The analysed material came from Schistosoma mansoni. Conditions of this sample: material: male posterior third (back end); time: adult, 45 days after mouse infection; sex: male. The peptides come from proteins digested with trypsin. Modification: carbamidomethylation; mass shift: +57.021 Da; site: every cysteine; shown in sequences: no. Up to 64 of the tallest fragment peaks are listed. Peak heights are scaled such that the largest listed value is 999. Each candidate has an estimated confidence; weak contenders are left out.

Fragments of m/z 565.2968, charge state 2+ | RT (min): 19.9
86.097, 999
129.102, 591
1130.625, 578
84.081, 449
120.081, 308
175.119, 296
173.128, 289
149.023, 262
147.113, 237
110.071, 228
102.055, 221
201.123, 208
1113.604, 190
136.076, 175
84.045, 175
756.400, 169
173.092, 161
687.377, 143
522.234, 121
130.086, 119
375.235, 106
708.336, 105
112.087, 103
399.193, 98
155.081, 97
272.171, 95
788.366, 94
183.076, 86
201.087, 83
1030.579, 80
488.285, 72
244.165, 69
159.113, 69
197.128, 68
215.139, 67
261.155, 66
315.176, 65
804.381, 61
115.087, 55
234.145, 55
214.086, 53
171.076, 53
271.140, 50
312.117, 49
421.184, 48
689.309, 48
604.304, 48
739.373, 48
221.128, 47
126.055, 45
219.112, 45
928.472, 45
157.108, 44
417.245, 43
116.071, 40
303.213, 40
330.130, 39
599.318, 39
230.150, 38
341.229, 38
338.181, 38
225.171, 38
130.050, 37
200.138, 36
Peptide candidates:
1. EAEIAQAQAAK: 0.99
Mods: none
Precursor mass error: +1.4 ppm
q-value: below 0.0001
Protein match: Exportin-1 (A0A3Q0KKU4)
Protein positions: 1045-1055
Species: Schistosoma mansoni
Measured neutral mass: 1128.579 Da
Peaks accounted for:
147.11 → y1 +K
417.25 → y4 +QAA
488.29 → y5 +A
687.38 → y7 +AQ
201.09 → b2 +EA
330.13 → b3 +E
129.10 → y1-H2O
130.09 → y1-NH3
200.14 → y2-H2O
201.12 → y2-NH3
599.32 → y6-NH3
183.08 → b2-H2O
312.12 → b3-H2O
102.06 → a1
173.09 → a2
271.14 → int. AQA
84.05 → immonium E-H2O
84.08 → immonium K-NH3
86.10 → immonium L/I